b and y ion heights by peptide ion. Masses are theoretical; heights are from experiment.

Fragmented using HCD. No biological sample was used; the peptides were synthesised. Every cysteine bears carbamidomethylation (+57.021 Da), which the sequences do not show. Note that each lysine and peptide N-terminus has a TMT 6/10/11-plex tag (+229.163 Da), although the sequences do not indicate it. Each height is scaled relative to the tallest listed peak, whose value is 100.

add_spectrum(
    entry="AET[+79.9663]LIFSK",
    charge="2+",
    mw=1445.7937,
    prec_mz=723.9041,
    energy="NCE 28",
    mzs=[301.207, 376.276, 430.250, 463.308, 610.376, 611.264, 836.544, 984.500],
    intensities=[20.0, 41.0, 41.0, 29.0, 100.0, 13.0, 77.0, 10.0],
    label=["b1", "y1", "b2", "y2", "y3", "b3", "y5", "b6"]
)

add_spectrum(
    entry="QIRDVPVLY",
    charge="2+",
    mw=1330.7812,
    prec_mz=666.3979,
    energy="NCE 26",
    mzs=[182.081, 295.165, 358.229, 371.724, 421.258, 469.785, 491.286, 519.319, 575.861, 590.355, 742.441, 841.509, 974.567, 1037.630, 1150.715],
    intensities=[4.0, 12.0, 3.0, 12.0, 8.0, 7.0, 8.0, 37.0, 100.0, 12.0, 20.0, 11.0, 3.0, 19.0, 5.0],
    label=["y1", "y2", "b1", "b4^2", "b5^2", "b6^2", "y4", "b7^2", "b8^2", "y5", "b4", "b5", "y8", "b7", "b8"]
)

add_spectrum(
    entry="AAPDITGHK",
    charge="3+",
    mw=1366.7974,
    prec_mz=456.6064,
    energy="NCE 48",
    mzs=[257.171, 285.682, 301.207, 336.206, 372.244, 376.276, 469.297, 513.335, 570.356, 584.324, 671.404, 697.408],
    intensities=[27.0, 5.0, 63.0, 2.0, 100.0, 78.0, 3.0, 12.0, 11.0, 88.0, 4.0, 2.0],
    label=["y2^2", "y3^2", "b1", "y4^2", "b2", "y1", "b3", "y2", "y3", "b4", "y4", "b5"]
)

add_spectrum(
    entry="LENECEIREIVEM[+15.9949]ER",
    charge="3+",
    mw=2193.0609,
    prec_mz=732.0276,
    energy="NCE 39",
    mzs=[175.119, 304.162, 343.254, 451.197, 472.297, 580.240, 586.340, 595.814, 637.324, 701.845, 715.382, 758.387, 792.392, 807.922, 872.443, 875.413, 921.435, 1004.456, 1010.482, 1117.540],
    intensities=[100.0, 21.0, 40.0, 3.0, 23.0, 2.0, 17.0, 5.0, 8.0, 15.0, 23.0, 12.0, 1.0, 12.0, 17.0, 8.0, 1.0, 16.0, 1.0, 3.0],
    label=["y1", "y2", "b1", "y3", "b2", "y4", "b3", "y9^2", "b8^2", "b9^2", "b4", "b10^2", "y6", "b11^2", "b12^2", "b5", "y7", "b6", "b14^2", "b7"]
)

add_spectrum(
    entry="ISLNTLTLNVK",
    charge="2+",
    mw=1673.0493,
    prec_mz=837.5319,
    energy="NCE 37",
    mzs=[343.254, 376.276, 430.286, 475.344, 543.370, 589.387, 657.413, 702.471, 758.461, 803.519, 871.545, 916.603, 972.593, 1017.651, 1085.677, 1131.693, 1199.720, 1244.778, 1298.788, 1331.810],
    intensities=[95.0, 100.0, 72.0, 45.0, 32.0, 64.0, 50.0, 38.0, 51.0, 58.0, 40.0, 25.0, 40.0, 22.0, 18.0, 26.0, 31.0, 10.0, 16.0, 36.0],
    label=["b1", "y1", "b2", "y2", "b3", "y3", "b4", "y4", "b5", "y5", "b6", "y6", "b7", "y7", "b8", "y8", "b9", "y9", "b10", "y10"]
)

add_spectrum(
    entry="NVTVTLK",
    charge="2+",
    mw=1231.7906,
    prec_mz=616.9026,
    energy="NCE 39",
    mzs=[344.213, 376.276, 443.282, 489.360, 544.329, 590.407, 643.398, 689.476, 744.445, 790.524, 857.529, 889.592],
    intensities=[100.0, 64.0, 62.0, 35.0, 60.0, 71.0, 45.0, 28.0, 31.0, 57.0, 13.0, 27.0],
    label=["b1", "y1", "b2", "y2", "b3", "y3", "b4", "y4", "b5", "y5", "b6", "y6"]
)

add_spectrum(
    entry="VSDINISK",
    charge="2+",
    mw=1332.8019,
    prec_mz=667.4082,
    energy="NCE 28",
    mzs=[329.239, 376.276, 416.271, 463.308, 531.298, 576.392, 644.382, 690.435, 758.425, 803.519, 871.509, 918.546, 1005.578],
    intensities=[69.0, 28.0, 13.0, 42.0, 100.0, 13.0, 22.0, 22.0, 19.0, 37.0, 12.0, 5.0, 13.0],
    label=["b1", "y1", "b2", "y2", "b3", "y3", "b4", "y4", "b5", "y5", "b6", "y6", "y7"]
)

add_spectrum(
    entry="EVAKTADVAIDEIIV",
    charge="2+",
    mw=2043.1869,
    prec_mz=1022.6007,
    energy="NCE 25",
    mzs=[587.348, 636.882, 672.400, 728.942, 786.456, 850.977, 907.519, 964.061, 1173.688, 1272.756],
    intensities=[7.0, 3.0, 6.0, 11.0, 19.0, 48.0, 100.0, 67.0, 2.0, 1.0],
    label=["b7^2", "b8^2", "b9^2", "b10^2", "b11^2", "b12^2", "b13^2", "b14^2", "b7", "b8"]
)

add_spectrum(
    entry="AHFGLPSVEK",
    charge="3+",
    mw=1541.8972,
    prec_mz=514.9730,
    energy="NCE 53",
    mzs=[219.637, 293.171, 301.207, 321.682, 376.276, 438.266, 505.318, 585.335, 604.387, 642.356, 691.419, 755.440, 788.472],
    intensities=[14.0, 5.0, 75.0, 11.0, 27.0, 100.0, 24.0, 13.0, 8.0, 18.0, 14.0, 1.0, 2.0],
    label=["b2^2", "b3^2", "b1", "b4^2", "y1", "b2", "y2", "b3", "y3", "b4", "y4", "b5", "y5"]
)

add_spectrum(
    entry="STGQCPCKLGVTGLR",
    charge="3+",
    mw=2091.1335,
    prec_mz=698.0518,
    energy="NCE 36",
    mzs=[175.119, 288.203, 317.202, 345.224, 418.250, 446.272, 475.271, 536.856, 545.341, 602.362, 603.330, 665.397, 689.355, 715.446, 745.413, 745.897, 763.361, 774.407, 809.442, 823.942, 837.953, 874.465, 888.477, 902.976, 959.518, 1020.444, 1072.704, 1329.787, 1489.818, 1490.786],
    intensities=[100.0, 5.0, 27.0, 10.0, 17.0, 17.0, 18.0, 9.0, 7.0, 42.0, 59.0, 69.0, 61.0, 34.0, 28.0, 50.0, 52.0, 61.0, 8.0, 37.0, 33.0, 24.0, 38.0, 44.0, 57.0, 8.0, 7.0, 31.0, 9.0, 6.0],
    label=["y1", "y2", "b1", "y3", "b2", "y4", "b3", "y8^2", "y5", "y6", "b4", "y10^2", "b8^2", "y7", "y11^2", "b9^2", "b5", "b10^2", "y12^2", "b11^2", "y13^2", "b12^2", "y14^2", "b13^2", "b14^2", "b7", "y8", "y10", "y11", "b9"]
)

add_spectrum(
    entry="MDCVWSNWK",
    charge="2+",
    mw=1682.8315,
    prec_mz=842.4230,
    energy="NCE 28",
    mzs=[361.211, 376.276, 476.238, 562.355, 636.268, 676.398, 735.337, 763.430, 921.416, 949.509, 1008.448, 1048.578, 1122.491, 1208.608, 1308.570, 1323.635],
    intensities=[32.0, 52.0, 100.0, 28.0, 28.0, 20.0, 50.0, 44.0, 22.0, 39.0, 12.0, 8.0, 12.0, 30.0, 6.0, 10.0],
    label=["b1", "y1", "b2", "y2", "b3", "y3", "b4", "y4", "b5", "y5", "b6", "y6", "b7", "y7", "b8", "y8"]
)

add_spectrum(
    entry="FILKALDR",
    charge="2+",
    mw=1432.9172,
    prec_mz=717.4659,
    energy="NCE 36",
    mzs=[175.119, 290.146, 377.239, 403.230, 416.266, 472.808, 474.267, 480.836, 490.323, 516.354, 529.350, 572.897, 603.407, 630.410, 831.525, 944.609, 960.665, 1031.702, 1057.693, 1144.786, 1259.813],
    intensities=[100.0, 5.3, 26.3, 3.9, 1.3, 3.9, 7.9, 5.3, 18.4, 9.2, 5.3, 9.2, 11.8, 93.4, 7.9, 15.8, 10.5, 6.6, 23.7, 6.6, 88.1],
    label=["y1", "y2", "b1", "y3", "y5^2", "y6^2", "y4", "b4^2", "b2", "b5^2", "y7^2", "b6^2", "b3", "b7^2", "y5", "y6", "b4", "b5", "y7", "b6", "b7"]
)